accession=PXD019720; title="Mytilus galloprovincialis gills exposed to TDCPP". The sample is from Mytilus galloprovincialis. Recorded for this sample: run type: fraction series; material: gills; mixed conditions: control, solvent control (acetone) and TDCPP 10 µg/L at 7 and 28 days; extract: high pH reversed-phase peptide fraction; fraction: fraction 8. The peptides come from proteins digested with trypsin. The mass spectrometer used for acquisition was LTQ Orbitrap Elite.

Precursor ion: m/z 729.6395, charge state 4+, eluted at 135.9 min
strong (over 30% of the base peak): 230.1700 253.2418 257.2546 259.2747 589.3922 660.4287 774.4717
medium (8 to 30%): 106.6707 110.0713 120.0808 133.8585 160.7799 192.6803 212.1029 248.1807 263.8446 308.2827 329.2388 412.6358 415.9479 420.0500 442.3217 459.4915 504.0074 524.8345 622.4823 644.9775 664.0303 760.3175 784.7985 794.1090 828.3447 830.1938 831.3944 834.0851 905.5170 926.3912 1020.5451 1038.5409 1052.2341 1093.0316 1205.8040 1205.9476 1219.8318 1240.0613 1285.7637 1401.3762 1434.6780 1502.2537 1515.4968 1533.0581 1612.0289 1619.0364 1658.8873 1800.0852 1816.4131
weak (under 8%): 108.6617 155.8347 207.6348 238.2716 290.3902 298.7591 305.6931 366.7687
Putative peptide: (+229.16)-VLFANPNNQAAIEHFDQMK(+229.16)NR
ID confidence: probable
Formula: C123[13C]8H205N35[15N]2O36S
Share of listed intensity explained: 34%
Order taken from the database: P6-F15, Q17-R21
Fragment annotation: 110.0713 imm H; 120.0808 imm F; 230.1700 tag ion; 329.2388 b1; 442.3217 b2; 589.3922 b3; 660.4287 b4; 774.4717 b5; 905.5170 y5; 1020.5451 y6